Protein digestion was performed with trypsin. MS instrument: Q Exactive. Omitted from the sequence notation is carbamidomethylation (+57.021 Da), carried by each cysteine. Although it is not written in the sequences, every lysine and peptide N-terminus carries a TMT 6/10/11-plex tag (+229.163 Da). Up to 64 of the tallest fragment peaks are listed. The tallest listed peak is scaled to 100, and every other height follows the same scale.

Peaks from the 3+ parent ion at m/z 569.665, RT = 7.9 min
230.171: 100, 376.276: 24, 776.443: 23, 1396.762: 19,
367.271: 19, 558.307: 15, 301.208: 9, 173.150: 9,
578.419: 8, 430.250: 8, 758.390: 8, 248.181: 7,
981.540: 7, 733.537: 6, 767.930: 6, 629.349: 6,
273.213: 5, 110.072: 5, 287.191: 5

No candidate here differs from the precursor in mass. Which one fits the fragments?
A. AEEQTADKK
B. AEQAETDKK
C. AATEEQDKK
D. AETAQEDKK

Option B.

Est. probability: 99%
Fragment annotation: [(230.171, "tag ion"), (273.213, "a1"), (301.208, "b1"), (367.271, "y2²⁺"), (376.276, "y1"), (430.250, "b2"), (558.307, "b3"), (629.349, "b4"), (733.537, "y2"), (758.390, "b5")]